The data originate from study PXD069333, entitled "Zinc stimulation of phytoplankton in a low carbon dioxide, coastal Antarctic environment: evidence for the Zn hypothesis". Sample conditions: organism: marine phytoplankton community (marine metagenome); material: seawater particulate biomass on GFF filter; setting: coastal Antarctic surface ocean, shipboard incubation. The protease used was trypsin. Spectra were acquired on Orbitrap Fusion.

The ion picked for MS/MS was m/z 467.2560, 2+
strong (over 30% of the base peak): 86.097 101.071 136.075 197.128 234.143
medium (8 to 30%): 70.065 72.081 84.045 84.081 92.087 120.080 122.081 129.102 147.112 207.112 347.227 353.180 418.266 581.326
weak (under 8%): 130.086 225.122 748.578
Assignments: {"147.112": "y1", "234.143": "y2", "347.227": "y3", "418.266": "y4", "581.326": "y5", "225.122": "b2", "353.180": "b3", "129.102": "y1-H2O", "130.086": "y1-NH3", "207.112": "b2-H2O", "84.045": "a1", "197.128": "a2", "84.081": "K-NH3 immonium", "86.097": "L/I immonium", "101.071": "Q immonium", "136.075": "Y immonium"}
Rank 1: (-17.03)-QIQYAISK
Conf.: 99%
Modifications: cyclisation to pyroglutamate on the N-terminus
Molecular formula: C43H68N10O13
Explained intensity: 80%
Backbone bonds with an ion: 6 of 7
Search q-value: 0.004
Observed mass: 932.497 Da